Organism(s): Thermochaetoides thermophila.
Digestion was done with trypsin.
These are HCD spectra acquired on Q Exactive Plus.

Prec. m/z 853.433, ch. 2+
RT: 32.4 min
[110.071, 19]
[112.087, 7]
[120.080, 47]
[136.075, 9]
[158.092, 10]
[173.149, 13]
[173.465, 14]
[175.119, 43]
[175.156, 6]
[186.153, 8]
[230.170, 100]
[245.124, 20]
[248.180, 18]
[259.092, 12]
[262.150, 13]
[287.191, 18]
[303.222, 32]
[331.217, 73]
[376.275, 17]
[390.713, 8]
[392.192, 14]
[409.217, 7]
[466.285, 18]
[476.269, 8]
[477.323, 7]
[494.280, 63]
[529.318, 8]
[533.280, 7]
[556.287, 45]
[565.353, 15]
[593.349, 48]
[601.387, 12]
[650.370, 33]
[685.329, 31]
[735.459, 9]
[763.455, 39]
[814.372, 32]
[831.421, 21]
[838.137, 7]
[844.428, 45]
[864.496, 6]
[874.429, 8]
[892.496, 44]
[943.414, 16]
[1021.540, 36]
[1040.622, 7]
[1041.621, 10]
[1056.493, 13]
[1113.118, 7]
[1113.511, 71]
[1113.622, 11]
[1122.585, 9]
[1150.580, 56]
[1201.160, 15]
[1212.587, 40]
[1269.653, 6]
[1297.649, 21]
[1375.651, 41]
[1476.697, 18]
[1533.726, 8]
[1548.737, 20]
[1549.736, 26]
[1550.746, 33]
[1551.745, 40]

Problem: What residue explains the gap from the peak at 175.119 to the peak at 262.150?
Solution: Difference 87.031, in line with serine (S) (residue mass 87.032).

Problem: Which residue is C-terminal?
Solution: R, that is, arginine.

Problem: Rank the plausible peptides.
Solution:
#1 (+229.16)-TYVGLEEEFFSR | 99%

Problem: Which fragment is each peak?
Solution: 112.087 R-NH3 immonium, 120.080 F immonium, 136.075 Y immonium, 158.092 y1-NH3, 175.119 y1, 230.170 cleaved tag, 245.124 y2-NH3, 259.092 internal EE, 262.150 y2, 303.222 a1, 331.217 b1, 392.192 y3-NH3, 409.217 y3, 466.285 a2, 476.269 b2-H2O, 494.280 b2, 556.287 y4, 565.353 a3, 593.349 b3, 650.370 b4, 685.329 y5, 735.459 a5, 763.455 b5, 814.372 y6, 844.428 p-H2O++, 864.496 a6, 892.496 b6, 943.414 y7, 1021.540 b7, 1056.493 y8, 1113.511 y9, 1122.585 a8, 1150.580 b8, 1212.587 y10, 1269.653 a9, 1297.649 b9, 1375.651 y11
Probably mixed in: (+229.16)-TPTESEITEILAPWRPQK(+229.16) (3+), giving 376.275 y1, 529.318 b3, 601.387 y3, 874.429 b6, 1040.622 y6